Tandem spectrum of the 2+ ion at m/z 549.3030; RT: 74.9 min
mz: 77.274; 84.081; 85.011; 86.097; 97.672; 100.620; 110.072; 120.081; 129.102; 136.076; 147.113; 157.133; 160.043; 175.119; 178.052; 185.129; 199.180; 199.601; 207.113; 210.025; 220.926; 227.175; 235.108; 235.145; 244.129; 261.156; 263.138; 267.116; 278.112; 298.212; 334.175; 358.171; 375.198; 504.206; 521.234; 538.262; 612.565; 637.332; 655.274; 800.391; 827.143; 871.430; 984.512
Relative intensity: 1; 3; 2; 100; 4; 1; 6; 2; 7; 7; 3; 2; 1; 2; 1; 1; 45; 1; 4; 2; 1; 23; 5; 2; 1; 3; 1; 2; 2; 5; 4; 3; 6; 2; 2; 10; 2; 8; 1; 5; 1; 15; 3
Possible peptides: {"ILAYVYNNK": "99%"}
Precursor mass error: -0.2 ppm
Explained intensity: 89%
Bonds covered: 8 of 8
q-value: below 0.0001
Fragment matches: 86.097 is Imm-L/I, 199.180 is a2, 227.175 is b2, 871.430 is y7, 538.262 is y4, 637.332 is y5, 136.076 is Imm-Y, 129.102 is y1-H2O, 375.198 is y3, 235.108 is internal AY, 800.391 is y6, 298.212 is b3, 334.175 is internal AYV, 207.113 is internal AY-CO, 984.512 is y8, 261.156 is y2, 147.113 is y1, 358.171 is y3-NH3, 84.081 is Imm-K-NH3, 157.133 is internal LA-CO, 521.234 is y4-NH3, 278.112 is internal YN, 235.145 is internal YV-CO, 185.129 is internal LA, 263.138 is internal YV, 244.129 is y2-NH3

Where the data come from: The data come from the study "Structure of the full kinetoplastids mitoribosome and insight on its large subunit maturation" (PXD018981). The study covers Leishmania tarentolae and Trypanosoma cruzi cruzi. Proteins were proteolysed with trypsin. Mass spectrometer: Q Exactive.